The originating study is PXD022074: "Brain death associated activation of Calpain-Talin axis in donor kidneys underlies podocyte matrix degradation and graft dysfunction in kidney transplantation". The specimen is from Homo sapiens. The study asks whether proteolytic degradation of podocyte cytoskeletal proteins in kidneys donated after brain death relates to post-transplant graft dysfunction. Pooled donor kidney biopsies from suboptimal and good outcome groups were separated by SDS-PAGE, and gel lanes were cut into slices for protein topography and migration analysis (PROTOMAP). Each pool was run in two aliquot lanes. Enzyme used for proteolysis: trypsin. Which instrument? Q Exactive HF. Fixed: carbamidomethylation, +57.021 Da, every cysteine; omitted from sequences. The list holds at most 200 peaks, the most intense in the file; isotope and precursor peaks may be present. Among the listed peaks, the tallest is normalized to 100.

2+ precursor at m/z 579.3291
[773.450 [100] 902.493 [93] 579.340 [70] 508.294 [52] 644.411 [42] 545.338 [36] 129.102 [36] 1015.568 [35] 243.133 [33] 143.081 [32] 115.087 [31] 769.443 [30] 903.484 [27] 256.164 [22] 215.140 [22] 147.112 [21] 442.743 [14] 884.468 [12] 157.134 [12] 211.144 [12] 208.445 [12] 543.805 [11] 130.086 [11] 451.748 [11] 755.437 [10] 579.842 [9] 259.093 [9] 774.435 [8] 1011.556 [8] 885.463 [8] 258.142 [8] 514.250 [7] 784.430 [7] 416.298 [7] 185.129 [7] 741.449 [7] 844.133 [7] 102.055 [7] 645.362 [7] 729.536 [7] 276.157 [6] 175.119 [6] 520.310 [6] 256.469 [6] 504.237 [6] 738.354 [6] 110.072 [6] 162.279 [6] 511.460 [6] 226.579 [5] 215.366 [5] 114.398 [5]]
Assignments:
ion	m/z
y(1)	147.112
y(3)	416.298
y(4)	545.338
y(5)	644.411
y(6)	773.450
y(7)	902.493
y(7)++	451.748
y(8)	1015.568
y(8)++	508.294
y(9)++	543.805
b(2)	143.081
b(3)	256.164
b(5)	514.250
b(9)	1011.556
y(1)-H2O	129.102
y(1)-NH3	130.086
y(6)-H2O	755.437
y(7)-H2O	884.468
y(7)-H2O++	442.743
a(2)	115.087
int(AL-CO)	157.134
int(AL)	185.129
int(LE-CO)	215.140
int(LE)	243.133
int(EE)	259.093
immonium E	102.055
Ranking:
  AALEEVERLK - near certain, 99%
PTMs: none | Chemical formula: C50H88N14O17 | Theoretical neutral mass: 1156.6452 Da | Matched intensity: 70% | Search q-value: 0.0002 | From protein: Plectin (PLEC, Q15149) | Protein's organism: Homo sapiens | Neutral mass: 1156.644 Da